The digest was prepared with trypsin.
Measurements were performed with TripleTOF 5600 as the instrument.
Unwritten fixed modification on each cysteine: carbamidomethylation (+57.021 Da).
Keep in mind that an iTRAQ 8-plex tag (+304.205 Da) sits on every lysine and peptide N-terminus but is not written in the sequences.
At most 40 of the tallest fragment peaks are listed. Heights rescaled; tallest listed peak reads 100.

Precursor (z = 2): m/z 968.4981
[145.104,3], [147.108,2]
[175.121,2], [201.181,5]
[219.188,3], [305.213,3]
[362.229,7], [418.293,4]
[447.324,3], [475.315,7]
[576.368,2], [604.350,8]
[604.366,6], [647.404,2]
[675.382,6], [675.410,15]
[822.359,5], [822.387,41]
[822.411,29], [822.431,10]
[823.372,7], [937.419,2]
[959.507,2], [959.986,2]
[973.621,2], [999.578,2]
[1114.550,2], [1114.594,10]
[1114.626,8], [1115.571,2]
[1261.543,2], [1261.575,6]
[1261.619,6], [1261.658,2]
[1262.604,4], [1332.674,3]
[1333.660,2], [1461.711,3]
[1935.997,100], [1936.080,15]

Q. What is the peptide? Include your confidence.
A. GLEAPNLDPAYANMR [99%]

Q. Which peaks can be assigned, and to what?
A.
- 175.121: y1 +R
- 822.387: y7
- 937.419: y8 +D
- 1261.619: y11 +PNL
- 362.229: b1 +G
- 475.315: b2 +L
- 604.366: b3 +E
- 675.410: b4 +A
- 999.578: b7 +PNL
- 1114.594: b8 +D
- 447.324: a2
- 576.368: a3
- 647.404: a4
- 959.507: precursor-H2O++
- 959.986: precursor-NH3++
- 1935.997: precursor
- 305.213: whole tag

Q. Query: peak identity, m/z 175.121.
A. The peak at m/z 175.121 is y1: the last residue (R), charge 1+.

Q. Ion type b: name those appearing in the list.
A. b1, b2, b3, b4, b7 and b8.

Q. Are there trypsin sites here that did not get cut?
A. No missed cleavages.

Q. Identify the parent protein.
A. Exocyst complex component Sec3 PIP2-binding N-terminal domain-containing protein (Ahy_B06g086057, A0A444YWN3), residues 355 to 369.